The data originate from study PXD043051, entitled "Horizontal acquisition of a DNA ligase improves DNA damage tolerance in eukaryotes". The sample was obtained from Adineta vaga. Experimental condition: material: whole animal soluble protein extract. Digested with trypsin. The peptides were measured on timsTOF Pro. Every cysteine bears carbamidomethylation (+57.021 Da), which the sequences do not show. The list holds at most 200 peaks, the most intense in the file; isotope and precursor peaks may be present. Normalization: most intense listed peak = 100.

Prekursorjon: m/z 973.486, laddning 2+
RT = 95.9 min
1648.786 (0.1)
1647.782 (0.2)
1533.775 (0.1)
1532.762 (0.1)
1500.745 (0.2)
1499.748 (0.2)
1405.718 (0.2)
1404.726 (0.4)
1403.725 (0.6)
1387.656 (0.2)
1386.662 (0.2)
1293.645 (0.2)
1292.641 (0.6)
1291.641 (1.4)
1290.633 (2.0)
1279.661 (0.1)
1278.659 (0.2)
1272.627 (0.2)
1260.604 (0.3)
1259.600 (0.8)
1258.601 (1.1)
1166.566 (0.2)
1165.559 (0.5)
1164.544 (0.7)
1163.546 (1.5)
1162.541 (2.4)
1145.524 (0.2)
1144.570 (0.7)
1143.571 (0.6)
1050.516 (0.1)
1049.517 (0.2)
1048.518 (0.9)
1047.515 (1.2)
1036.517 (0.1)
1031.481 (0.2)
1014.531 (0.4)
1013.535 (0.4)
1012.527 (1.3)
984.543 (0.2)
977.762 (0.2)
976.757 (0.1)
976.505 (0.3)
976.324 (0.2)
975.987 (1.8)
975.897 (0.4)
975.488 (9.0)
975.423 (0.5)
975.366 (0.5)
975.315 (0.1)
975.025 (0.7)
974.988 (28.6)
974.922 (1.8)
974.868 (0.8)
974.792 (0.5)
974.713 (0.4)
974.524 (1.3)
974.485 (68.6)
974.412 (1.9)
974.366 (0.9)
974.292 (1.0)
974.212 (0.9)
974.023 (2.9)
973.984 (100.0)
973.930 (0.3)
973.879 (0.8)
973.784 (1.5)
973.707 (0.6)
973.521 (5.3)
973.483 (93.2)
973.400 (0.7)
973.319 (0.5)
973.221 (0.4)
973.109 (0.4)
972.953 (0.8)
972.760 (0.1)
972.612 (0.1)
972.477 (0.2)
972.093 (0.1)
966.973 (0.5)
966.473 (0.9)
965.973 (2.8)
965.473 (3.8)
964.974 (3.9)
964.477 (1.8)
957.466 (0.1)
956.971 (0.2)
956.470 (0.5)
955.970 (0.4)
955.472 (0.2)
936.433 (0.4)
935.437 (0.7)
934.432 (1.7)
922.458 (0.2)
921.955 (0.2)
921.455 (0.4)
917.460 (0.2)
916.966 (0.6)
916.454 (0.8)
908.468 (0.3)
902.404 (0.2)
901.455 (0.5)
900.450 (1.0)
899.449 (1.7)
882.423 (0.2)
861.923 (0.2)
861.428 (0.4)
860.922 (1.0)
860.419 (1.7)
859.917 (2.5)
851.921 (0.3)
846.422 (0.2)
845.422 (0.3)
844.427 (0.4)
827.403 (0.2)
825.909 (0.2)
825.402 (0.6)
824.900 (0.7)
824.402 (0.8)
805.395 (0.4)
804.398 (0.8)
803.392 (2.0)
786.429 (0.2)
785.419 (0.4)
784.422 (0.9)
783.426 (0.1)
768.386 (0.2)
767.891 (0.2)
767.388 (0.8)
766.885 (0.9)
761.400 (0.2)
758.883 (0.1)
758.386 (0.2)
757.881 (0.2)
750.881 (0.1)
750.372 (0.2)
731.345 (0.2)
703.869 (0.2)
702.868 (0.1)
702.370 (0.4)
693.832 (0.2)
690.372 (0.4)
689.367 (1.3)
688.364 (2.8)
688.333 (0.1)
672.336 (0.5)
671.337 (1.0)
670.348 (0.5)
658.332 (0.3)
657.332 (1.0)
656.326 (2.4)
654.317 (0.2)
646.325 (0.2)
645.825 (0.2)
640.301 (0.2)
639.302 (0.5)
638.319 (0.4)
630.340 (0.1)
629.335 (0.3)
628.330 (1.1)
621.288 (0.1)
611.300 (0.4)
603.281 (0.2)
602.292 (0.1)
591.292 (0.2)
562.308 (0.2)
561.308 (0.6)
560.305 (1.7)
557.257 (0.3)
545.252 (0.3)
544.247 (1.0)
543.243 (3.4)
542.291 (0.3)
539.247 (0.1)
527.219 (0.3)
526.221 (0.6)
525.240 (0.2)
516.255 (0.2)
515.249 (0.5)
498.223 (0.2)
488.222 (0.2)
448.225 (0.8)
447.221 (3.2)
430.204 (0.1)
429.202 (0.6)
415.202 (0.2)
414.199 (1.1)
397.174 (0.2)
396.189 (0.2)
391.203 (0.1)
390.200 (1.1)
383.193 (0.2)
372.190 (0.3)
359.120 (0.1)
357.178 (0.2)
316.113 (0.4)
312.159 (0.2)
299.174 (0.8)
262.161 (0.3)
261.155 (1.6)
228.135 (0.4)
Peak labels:
b2	228.135
y3	261.155
y3 isotope	262.161
b3	299.174
internal ADE	316.113
internal DQL	357.178
y4-18	372.190
y4	390.200
y4 isotope	391.203
b4-18	396.189
b4-17	397.174
b4	414.199
b4 isotope	415.202
internal LADE	429.202
internal LADE isotope	430.204
y5	447.221
y5 isotope	448.225
y10-18^2	515.249
b5-17	526.221
b5-17 isotope	527.219
y6-18	542.291
b5	543.243
b5 isotope	544.247
b5 2nd isotope	545.252
y6	560.305
y6 isotope	561.308
y6 2nd isotope	562.308
b11-17^2	621.288
a6	628.330
a6 isotope	629.335
a6 2nd isotope	630.340
b6-18	638.319
b6-17	639.302
b6-17 isotope	640.301
y12^2	645.825
y12^2 isotope	646.325
b6	656.326
b6 isotope	657.332
b6 2nd isotope	658.332
y7-18	670.348
y7-17	671.337
y7-17 isotope	672.336
y7	688.364
y7 isotope	689.367
y7 2nd isotope	690.372
b12^2	693.832
y13^2	702.370
y13^2 isotope	702.868
b13^2	750.372
b13^2 isotope	750.881
y14-18^2	757.881
y14-18^2 isotope	758.386
y14-18^2 2nd isotope	758.883
y14^2	766.885
y14^2 isotope	767.388
y14^2 2nd isotope	767.891
y14^2 3rd isotope	768.386
b7	784.422
b7 isotope	785.419
b7 2nd isotope	786.429
y8	803.392
y8 isotope	804.398
y8 2nd isotope	805.395
y15^2	824.402
y15^2 isotope	824.900
y15^2 2nd isotope	825.402
y15^2 3rd isotope	825.909
y16^2	859.917
y16^2 isotope	860.419
y16^2 2nd isotope	860.922
y16^2 3rd isotope	861.428
b8-17	882.423
b8	899.449
b8 isotope	900.450
b8 2nd isotope	901.455
y17^2	916.454
y9	934.432
y9 isotope	935.437
y9 2nd isotope	936.433
precursor-18^2	964.477
precursor-17^2	964.974
precursor-17^2 isotope	965.473
precursor-17^2 2nd isotope	965.973
precursor-17^2 3rd isotope	966.473
precursor^2	973.483
a9	984.543
b9	1012.527
b9 isotope	1013.535
b9 2nd isotope	1014.531
y10	1047.515
y10 isotope	1048.518
y10 2nd isotope	1049.517
y10 3rd isotope	1050.516
b10	1143.571
b10 isotope	1144.570
y11-17	1145.524
y11	1162.541
y11 isotope	1163.546
y11 2nd isotope	1164.544
b11	1258.601
b11 isotope	1259.600
b11 2nd isotope	1260.604
y12-18	1272.627
y12	1290.633
y12 isotope	1291.641
y12 2nd isotope	1292.641
y12 3rd isotope	1293.645
b12	1386.662
b12 isotope	1387.656
y13	1403.725
y13 isotope	1404.726
y13 2nd isotope	1405.718
b13	1499.748
b13 isotope	1500.745
y14	1532.762
y14 isotope	1533.775
y15	1647.782
y15 isotope	1648.786
Putative peptide: NLADEIKDLMDQLGEGGK - confident, 99%
Chemical formula: C81H136N22O31S
Calculated monoisotopic mass: 1944.9463 Da
Backbone bonds with an ion: 15 of 17
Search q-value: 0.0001
Neutral mass: 1944.957 Da